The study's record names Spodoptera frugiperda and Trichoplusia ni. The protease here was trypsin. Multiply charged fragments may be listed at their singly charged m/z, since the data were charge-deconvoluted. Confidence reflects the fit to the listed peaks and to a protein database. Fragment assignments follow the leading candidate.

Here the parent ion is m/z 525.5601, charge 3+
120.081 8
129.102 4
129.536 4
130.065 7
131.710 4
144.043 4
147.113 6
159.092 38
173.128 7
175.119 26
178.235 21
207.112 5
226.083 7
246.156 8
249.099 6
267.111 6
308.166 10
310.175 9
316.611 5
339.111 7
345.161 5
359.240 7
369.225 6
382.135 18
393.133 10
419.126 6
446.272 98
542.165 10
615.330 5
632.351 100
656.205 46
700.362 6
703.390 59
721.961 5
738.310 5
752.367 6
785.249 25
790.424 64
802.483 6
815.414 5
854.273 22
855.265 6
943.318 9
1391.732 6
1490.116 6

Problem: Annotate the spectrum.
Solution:
m/z 175.12: y1 +R
m/z 246.16: y2 +A
m/z 359.24: y3 +L
m/z 446.27: y4 +S
m/z 632.35: y5 +W
m/z 703.39: y6 +A
m/z 790.42: y7 +S
m/z 267.11: b2 +HE
m/z 382.14: b3 +D
m/z 542.17: b4 +C[+57.0215]
m/z 656.21: b5 +N
m/z 785.25: b6 +E
m/z 393.13: b6^2
m/z 943.32: b8 +SA
m/z 615.33: y5-17
m/z 308.17: y5-17^2
m/z 249.10: b2-18
m/z 854.27: b7-18
m/z 855.27: b7-17
m/z 159.09: immonium W

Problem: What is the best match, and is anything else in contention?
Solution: HEDC[+57.0215]NESAWSLAR, probability 99%

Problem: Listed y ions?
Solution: y1, y2, y3, y4, y5, y6 and y7.

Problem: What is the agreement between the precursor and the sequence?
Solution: Compared with the calculated m/z (525.5599), the error amounts to +0.3 ppm.

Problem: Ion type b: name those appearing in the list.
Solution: b2, b3, b4, b5, b6 and b8.

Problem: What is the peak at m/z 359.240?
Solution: Peak at m/z 359.240, assigned y3: the last 3 residues (LAR), charge 1+.